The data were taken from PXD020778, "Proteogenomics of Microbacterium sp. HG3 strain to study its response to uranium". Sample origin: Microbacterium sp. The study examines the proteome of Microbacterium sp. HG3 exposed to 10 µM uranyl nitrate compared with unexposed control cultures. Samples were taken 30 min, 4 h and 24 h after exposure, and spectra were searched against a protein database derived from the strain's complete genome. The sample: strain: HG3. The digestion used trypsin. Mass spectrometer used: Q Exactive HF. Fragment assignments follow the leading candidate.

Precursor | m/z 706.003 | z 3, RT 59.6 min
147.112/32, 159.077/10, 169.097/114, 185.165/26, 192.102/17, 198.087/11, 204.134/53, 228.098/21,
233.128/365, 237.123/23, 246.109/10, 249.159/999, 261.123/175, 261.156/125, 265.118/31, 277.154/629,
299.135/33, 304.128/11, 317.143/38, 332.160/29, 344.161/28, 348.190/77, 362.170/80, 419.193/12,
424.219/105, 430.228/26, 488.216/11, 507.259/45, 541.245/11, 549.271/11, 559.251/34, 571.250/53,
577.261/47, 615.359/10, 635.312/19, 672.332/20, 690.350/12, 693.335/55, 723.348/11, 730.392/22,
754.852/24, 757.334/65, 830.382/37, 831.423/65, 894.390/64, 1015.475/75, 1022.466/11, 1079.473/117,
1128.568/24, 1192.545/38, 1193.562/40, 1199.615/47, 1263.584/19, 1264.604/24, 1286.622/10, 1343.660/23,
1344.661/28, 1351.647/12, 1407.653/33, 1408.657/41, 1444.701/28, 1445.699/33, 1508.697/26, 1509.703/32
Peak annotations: 147.11 (y1), 159.08 (internal TG), 169.10 (internal AP), 204.13 (y2), 228.10 (internal TGS-H2O), 233.13 (internal PY-CO), 237.12 (internal YT-CO), 246.11 (internal TGS), 249.16 (a2), 261.12 (internal PY), 261.16 (y3), 265.12 (internal YT), 277.15 (b2), 317.14 (internal TGSA), 332.16 (internal APY), 344.16 (internal PYT-H2O), 348.19 (b3), 362.17 (internal PYT), 419.19 (internal PYTG), 424.22 (y4), 507.26 (y5-CH4SO), 571.25 (y5), 577.26 (internal PYTGSA), 693.34 (y6-CH4SO), 754.85 (y14 2+), 757.33 (y6), 894.39 (y7), 1015.48 (y9-CH4SO), 1079.47 (y9), 1192.55 (y10), 1263.58 (y11), 1286.62 (y12-CH4SO), 1407.65 (y13), 1408.66 (y13 iso1), 1444.70 (y14-CH4SO), 1445.70 (y14-CH4SO iso1), 1508.70 (y14), 1509.70 (y14 iso1)
Possible sequences:
  YLAPYTGSAIGQHWM(+15.99)YGGK - 99%
PTMs: oxidation on M15 | Calculated mass: 2114.9884 Da | Matched intensity: 86% | Bonds covered: 14 of 18 | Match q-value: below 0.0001 | Order not fixed by the main ion series: Y1-L2, P4-Y5, G7-S8, G11-Q12